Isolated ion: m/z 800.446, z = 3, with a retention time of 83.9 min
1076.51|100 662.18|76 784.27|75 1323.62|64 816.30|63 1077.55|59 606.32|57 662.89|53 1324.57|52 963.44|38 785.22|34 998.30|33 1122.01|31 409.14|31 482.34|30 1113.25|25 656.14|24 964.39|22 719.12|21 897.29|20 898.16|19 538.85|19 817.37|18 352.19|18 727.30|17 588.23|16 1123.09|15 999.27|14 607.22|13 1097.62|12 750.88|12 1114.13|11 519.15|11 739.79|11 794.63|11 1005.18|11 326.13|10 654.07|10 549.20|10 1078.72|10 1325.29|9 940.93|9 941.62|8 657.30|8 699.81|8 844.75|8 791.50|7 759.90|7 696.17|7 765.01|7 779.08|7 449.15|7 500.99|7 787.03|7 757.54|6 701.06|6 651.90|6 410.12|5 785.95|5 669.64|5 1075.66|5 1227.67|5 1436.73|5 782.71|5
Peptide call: [+304.2071]-TSIPIFLPEVTIGAHQTDR (almost certain)
Elemental formula: C102[13C]7H176N26[15N]2O32 | Calculated mass: 2398.3181 Da | Matched intensity: 75% | Bond coverage: 14 of 18 | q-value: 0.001 | From protein: NADH dehydrogenase [ubiquinone] 1 alpha subcomplex subunit 10, mitochondrial (NDUFA10, O95299) | Protein's organism: Homo sapiens | Neutral mass: 2398.316 Da | Peptide ends: one end was not made by the enzyme | Stretches of unproven order: T1-I3, P8-E9, T17-D18
Labelled peaks: 1076.51: b7, 662.18: y12²⁺, 784.27: y7, 1323.62: y12, 816.30: b5, 1077.55: b7 M+1, 606.32: b3, 1324.57: y12 M+1, 963.44: b6, 785.22: y7 M+1, 998.30: y9, 482.34: b6²⁺, 1113.25: b18²⁺, 656.14: y5, 964.39: b6 M+1, 719.12: y13²⁺, 897.29: y8, 538.85: b7²⁺, 817.37: b5 M+1, 352.19: b4²⁺, 727.30: y6, 588.23: b3-H2O, 999.27: y9 M+1, 607.22: b3 M+1, 1097.62: y10, 519.15: y4, 794.63: prec-H2O³⁺, 1005.18: b16²⁺, 549.20: y10²⁺, 940.93: b15²⁺, 657.30: y5 M+1, 449.15: y8²⁺, 500.99: y4-H2O, 651.90: b9²⁺, 1436.73: y13

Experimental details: The analysed material came from Homo sapiens. The study asks how extracellular matrix remodelling in heart failure changes the RNA-binding protein hnRNPC, its localisation to the sarcomeric Z-disk, and alternative splicing. The proteomics part uses hnRNPC immunoprecipitation and TMT-labelled quantitative proteomics. enzyme=trypsin. Spectra were recorded on Orbitrap Fusion Lumos using CID fragmentation. Low-resolution MS/MS; allow 0.5 m/z on fragment masses.